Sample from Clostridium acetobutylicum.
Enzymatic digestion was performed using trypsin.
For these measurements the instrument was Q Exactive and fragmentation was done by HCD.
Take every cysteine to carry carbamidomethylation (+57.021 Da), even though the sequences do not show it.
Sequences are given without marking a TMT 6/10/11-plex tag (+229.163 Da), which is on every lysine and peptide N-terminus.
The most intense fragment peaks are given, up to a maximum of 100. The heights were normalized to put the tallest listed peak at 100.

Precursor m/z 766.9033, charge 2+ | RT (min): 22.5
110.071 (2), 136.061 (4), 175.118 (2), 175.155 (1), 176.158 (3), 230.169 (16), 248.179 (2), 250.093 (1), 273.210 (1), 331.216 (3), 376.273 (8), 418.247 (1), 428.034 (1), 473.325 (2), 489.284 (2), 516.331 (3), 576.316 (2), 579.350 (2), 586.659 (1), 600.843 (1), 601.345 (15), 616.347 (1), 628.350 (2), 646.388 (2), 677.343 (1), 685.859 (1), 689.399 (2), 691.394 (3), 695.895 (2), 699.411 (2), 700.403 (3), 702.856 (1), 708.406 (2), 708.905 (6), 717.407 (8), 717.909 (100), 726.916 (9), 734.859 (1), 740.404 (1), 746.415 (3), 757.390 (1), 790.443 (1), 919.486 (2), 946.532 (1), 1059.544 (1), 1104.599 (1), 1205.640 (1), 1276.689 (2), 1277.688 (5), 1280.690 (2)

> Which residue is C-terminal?
Lysine [K].

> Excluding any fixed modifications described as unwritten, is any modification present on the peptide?
Yes, modified as follows: phosphorylation on S9.

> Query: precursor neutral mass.
Computed: 1531.792 Da. Method: (m/z − 1.00728) × 2.

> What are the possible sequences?
- TSASITEAS(ph)K	secure

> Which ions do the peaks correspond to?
{"376.273": "y1", "331.216": "b1", "418.247": "b2", "489.284": "b3", "576.316": "b4", "689.399": "b5", "790.443": "b6", "919.486": "b7", "516.331": "y3-H3PO4", "746.415": "y5-H3PO4", "946.532": "y7-H3PO4", "1104.599": "y9-H3PO4", "1059.544": "b9-H3PO4", "717.909": "prec-H3PO4^2+", "230.169": "intact tag"}

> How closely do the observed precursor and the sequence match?
m/z calculated: 766.9023. Resulting error: +1.3 ppm.